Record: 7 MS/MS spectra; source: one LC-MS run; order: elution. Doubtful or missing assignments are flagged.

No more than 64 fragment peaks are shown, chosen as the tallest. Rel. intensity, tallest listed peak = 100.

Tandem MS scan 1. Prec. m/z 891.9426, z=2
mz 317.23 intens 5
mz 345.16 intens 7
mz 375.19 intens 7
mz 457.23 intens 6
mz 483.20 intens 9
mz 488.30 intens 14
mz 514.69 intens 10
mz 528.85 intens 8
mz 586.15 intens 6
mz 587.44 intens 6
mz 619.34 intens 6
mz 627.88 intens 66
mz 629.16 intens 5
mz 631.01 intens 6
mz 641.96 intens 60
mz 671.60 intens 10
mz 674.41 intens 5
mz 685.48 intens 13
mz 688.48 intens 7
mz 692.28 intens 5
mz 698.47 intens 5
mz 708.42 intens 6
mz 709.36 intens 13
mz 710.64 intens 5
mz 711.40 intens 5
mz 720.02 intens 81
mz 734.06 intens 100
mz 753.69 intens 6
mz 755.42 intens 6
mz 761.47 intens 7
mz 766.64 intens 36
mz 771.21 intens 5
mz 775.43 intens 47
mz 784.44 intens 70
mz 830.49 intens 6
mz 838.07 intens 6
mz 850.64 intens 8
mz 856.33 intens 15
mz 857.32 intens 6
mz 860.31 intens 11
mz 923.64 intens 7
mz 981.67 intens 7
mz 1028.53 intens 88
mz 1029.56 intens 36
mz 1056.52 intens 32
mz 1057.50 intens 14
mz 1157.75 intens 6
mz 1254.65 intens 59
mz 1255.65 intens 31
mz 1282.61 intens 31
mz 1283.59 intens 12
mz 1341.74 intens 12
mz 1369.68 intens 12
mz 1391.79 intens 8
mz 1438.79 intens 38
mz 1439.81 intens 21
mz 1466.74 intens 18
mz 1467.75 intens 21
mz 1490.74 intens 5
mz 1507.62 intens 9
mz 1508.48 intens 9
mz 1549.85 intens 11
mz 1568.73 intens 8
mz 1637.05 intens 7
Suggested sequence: SQTPS[+27.9949]PEPNETVLVEK - 70% or SQT[+27.9949]PSPEPNETVLVEK - 15% or something else - 15%
The doubt is over which residue is modified.
Interpreted peaks for the first candidate:
317.23 b3+
375.19 y3+
457.23 y8-H2O++
488.30 y4+
514.69 y9++
587.44 y5+
627.88 y11++
685.48 y12++
688.48 y6+
734.06 y13++
755.42 b7+
775.43 y14-H2O++
784.44 y14++
1028.53 y9+
1029.56 y9+ iso1
1157.75 y10+
1254.65 y11+
1255.65 y11+ iso1
1369.68 y12+
1466.74 y13+
1490.74 b14-NH3+
1507.62 b14+
1508.48 b14+ iso1
1549.85 y14-H2O+

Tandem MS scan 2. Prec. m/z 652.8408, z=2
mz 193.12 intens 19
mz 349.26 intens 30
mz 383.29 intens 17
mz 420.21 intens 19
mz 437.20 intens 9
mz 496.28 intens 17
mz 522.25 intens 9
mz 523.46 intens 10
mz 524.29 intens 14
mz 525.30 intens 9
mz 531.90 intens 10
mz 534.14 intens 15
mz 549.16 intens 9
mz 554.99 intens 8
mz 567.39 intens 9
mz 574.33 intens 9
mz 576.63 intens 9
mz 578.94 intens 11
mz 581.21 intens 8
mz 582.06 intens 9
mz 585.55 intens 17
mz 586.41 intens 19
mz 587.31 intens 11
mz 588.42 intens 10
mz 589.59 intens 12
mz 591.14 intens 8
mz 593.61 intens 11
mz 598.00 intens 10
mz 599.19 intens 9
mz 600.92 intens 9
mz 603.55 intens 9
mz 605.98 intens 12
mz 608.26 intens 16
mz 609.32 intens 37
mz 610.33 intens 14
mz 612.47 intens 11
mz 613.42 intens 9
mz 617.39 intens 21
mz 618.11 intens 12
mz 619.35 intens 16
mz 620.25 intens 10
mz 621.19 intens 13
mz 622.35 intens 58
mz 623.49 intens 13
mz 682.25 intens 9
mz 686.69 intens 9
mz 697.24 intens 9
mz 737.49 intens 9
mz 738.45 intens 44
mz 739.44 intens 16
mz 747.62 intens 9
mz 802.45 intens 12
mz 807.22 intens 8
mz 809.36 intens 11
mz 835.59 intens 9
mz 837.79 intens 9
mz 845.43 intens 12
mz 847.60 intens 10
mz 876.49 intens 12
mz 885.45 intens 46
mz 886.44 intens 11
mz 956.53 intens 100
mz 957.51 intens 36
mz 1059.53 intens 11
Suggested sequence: [+57.0215]-YQAFELIHAR - 65% or something else - 35%
Interpreted peaks:
193.12 a1+
349.26 b2+
383.29 y3+
420.21 b3+
496.28 y4+
549.16 b4-H2O+
567.39 b4+
609.32 y5+
610.33 y5+ iso1
738.45 y6+
739.44 y6+ iso1
809.36 b6+
885.45 y7+
886.44 y7+ iso1
956.53 y8+
957.51 y8+ iso1
1059.53 b8+

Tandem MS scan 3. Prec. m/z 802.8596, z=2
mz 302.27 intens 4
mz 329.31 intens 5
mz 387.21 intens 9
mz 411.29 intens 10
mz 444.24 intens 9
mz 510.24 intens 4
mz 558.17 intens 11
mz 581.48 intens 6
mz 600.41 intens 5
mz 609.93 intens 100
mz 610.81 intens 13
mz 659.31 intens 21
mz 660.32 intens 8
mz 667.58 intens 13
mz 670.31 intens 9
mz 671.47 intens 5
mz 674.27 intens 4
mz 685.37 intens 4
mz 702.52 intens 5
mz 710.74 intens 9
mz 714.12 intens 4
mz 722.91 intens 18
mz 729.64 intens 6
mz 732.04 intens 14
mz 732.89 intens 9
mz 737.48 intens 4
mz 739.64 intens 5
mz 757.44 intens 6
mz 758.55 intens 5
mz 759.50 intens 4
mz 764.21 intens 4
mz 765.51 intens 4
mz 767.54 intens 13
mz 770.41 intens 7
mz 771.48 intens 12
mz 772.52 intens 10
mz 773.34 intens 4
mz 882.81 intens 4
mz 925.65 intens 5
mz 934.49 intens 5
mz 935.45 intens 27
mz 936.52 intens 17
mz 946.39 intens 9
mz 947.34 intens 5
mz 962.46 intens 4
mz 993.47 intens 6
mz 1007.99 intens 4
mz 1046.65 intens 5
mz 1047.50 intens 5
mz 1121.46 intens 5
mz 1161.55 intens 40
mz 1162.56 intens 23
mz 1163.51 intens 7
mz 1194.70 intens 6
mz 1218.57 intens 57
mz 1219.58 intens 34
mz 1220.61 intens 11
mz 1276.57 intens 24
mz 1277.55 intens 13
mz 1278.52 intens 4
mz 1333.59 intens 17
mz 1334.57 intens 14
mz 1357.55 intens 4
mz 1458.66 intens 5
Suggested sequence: AAEDPE[+57.0215]FETFYTK - 65% or AAED[+57.0215]PEFETFYTK - 5% or something else - 30%
The doubt is over which residue is modified.
Interpreted peaks for the first candidate:
387.21 b4+
411.29 y3+
558.17 y4+
609.93 y9++
659.31 y5+
660.32 y5+ iso1
667.58 y10++
670.31 b6+
671.47 b6+ iso1
722.91 y11-H2O++
732.04 y11++
767.54 y12++
770.41 y6-H2O+
935.45 y7+
936.52 y7+ iso1
946.39 b8+
947.34 b8+ iso1
1047.50 b9+
1121.46 y8+
1218.57 y9+
1219.58 y9+ iso1
1333.59 y10+
1334.57 y10+ iso1
1357.55 b11+
1458.66 b12+

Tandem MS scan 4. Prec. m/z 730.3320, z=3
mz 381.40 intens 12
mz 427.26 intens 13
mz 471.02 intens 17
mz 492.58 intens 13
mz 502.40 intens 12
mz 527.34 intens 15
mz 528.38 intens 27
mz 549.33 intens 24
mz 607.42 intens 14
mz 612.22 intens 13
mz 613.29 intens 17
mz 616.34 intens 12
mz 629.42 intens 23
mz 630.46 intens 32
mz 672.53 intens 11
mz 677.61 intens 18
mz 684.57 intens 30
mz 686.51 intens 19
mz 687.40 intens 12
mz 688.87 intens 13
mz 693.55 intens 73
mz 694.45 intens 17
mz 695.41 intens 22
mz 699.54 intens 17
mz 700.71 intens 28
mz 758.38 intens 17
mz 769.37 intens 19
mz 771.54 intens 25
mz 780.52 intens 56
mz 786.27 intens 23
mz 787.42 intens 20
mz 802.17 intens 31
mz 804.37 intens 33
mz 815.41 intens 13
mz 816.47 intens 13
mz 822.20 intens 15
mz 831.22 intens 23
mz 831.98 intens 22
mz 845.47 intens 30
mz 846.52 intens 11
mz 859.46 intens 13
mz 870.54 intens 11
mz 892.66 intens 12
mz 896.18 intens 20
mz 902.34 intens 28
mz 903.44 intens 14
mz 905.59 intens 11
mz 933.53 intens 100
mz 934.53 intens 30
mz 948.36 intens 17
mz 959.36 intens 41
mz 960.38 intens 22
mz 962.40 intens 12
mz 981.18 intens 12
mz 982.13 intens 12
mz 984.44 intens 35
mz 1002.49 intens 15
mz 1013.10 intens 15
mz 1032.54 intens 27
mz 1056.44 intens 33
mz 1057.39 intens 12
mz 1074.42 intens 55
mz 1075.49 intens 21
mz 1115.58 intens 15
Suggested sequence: GTGTANQC[+71.0371]PTIDGGSETFSFK - 90%
Chemical formula: C92H141N25O35S | Intensity explained: 40%
Interpreted peaks:
381.40 y3+
528.38 y4+
613.29 b7-NH3+
629.42 y5+
630.46 b7+
693.55 y13++
758.38 y6+
780.52 y14++
786.27 b8-H2O+
804.37 b8+
845.47 y7+
846.52 y7+ iso1
902.34 y8+
903.44 y8+ iso1
948.36 b19++
959.36 y9+
960.38 y9+ iso1
1002.49 b10+
1074.42 y10+
1075.49 y10+ iso1
1115.58 b11+

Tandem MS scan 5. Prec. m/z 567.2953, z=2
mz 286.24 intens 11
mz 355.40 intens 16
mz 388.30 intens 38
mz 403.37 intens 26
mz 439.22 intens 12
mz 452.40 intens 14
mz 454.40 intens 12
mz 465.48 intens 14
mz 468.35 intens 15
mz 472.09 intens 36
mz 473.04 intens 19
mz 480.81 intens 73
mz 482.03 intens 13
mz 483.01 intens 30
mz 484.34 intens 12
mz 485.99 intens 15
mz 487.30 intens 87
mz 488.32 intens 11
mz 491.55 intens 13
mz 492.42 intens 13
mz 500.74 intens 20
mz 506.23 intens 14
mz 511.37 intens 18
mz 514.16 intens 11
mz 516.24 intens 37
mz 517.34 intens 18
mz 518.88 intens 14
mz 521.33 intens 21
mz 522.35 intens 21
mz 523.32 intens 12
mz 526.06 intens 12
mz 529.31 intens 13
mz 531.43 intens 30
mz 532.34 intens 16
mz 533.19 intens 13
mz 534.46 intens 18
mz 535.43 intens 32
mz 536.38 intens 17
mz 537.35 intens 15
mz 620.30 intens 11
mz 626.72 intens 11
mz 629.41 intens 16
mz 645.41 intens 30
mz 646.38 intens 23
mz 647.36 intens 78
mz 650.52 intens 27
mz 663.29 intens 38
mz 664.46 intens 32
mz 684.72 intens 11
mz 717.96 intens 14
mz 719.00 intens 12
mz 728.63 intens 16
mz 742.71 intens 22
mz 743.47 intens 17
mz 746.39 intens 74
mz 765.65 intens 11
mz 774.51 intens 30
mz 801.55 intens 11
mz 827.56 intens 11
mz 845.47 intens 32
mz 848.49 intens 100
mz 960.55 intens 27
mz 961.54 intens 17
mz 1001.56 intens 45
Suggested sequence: GDIPTYVVGVN - 99%
Chemical formula: C51H80N12O17 | Intensity explained: 36%
Interpreted peaks:
286.24 b3+
388.30 y4+
484.34 b5+
487.30 y5+
488.32 y5+ iso1
629.41 b6-H2O+
647.36 b6+
650.52 y6+
746.39 b7+
827.56 b8-H2O+
845.47 b8+
848.49 y8+
961.54 y9+
1001.56 b10+

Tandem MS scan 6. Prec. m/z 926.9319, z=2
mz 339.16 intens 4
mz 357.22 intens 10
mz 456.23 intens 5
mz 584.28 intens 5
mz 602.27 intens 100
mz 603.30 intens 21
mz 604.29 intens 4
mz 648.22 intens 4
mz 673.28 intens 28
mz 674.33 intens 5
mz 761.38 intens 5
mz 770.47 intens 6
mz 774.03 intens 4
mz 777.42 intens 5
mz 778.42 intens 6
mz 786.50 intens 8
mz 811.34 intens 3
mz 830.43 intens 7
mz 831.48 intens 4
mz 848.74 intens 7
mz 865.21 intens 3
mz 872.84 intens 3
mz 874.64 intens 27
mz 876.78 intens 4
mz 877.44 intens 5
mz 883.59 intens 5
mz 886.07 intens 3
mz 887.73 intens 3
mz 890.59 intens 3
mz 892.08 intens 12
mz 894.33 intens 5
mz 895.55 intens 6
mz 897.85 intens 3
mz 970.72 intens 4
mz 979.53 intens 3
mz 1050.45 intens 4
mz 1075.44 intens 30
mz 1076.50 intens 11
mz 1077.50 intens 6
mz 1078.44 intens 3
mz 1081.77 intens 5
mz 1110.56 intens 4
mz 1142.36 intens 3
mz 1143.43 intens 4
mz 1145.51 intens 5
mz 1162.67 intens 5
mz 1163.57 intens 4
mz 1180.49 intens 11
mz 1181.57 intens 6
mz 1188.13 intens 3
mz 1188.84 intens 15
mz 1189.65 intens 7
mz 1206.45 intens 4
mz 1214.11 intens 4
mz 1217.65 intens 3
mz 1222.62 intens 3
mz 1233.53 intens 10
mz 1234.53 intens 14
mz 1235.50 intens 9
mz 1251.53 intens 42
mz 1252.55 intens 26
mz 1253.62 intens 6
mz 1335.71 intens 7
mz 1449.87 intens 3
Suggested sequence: GVC[+57.0215]SNFLC[+71.0371]DLAPGSDVK - 75% or something else - 25%
Interpreted peaks:
584.28 y6-H2O+
602.27 y6+
603.30 y6+ iso1
648.22 b6-NH3+
673.28 y7+
674.33 y7+ iso1
761.38 b7-NH3+
778.42 b7+
786.50 y8+
1050.45 b9-NH3+
1075.44 y10+
1076.50 y10+ iso1
1180.49 b10+
1181.57 b10+ iso1
1188.84 y11+
1189.65 y11+ iso1
1233.53 b11-H2O+
1234.53 b11-NH3+
1235.50 b11-NH3+ iso1
1251.53 b11+
1252.55 b11+ iso1
1335.71 y12+
1449.87 y13+

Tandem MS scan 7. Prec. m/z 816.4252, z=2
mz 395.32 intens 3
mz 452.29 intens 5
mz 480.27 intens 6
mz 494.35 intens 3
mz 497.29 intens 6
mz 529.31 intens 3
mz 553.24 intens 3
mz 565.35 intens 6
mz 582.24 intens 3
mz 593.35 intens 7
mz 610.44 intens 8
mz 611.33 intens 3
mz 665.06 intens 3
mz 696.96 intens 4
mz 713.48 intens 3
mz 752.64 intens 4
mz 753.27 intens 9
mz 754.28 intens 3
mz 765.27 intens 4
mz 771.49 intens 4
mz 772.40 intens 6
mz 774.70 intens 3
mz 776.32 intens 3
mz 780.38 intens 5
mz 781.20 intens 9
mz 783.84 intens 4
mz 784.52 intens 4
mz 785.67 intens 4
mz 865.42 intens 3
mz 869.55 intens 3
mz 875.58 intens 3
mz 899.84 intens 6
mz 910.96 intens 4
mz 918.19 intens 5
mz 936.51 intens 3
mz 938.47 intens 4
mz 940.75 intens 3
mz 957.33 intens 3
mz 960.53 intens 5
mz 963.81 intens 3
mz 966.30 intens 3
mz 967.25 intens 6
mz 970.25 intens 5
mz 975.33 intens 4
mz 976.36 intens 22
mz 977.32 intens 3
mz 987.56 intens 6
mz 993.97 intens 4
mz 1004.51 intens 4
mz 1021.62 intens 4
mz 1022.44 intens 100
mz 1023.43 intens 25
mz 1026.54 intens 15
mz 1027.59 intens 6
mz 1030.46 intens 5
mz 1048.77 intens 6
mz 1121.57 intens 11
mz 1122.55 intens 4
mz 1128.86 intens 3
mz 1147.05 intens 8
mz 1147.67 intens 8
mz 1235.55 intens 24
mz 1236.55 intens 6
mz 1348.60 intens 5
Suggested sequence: IGIINVPE[+57.0215]WYDAGK - 40% or something else - 60%
Interpreted peaks:
494.35 b5-NH3+
553.24 y5+
593.35 b6-NH3+
610.44 b6+
611.33 b6+ iso1
875.58 b8-H2O+
1004.51 y8-H2O+
1022.44 y8+
1023.43 y8+ iso1
1121.57 y9+
1122.55 y9+ iso1
1235.55 y10+
1236.55 y10+ iso1
1348.60 y11+

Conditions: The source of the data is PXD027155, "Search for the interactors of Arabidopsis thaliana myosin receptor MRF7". Organism(s): Arabidopsis thaliana. Sample details: strain: Col-0; material: whole seedlings; genotype: overexpression of GFP-ΔMRF7 (lacking DUF593); treatment: GFP-Trap pull-down; time: 2 weeks; medium: half-strength MS agar; extract: GFP-Trap co-immunoprecipitate, in-gel trypsin digest. Protein cleavage by trypsin. Recorded with CID fragmentation (instrument: LTQ Orbitrap Velos). Fragments were measured at unit resolution, so match them within 0.5 m/z.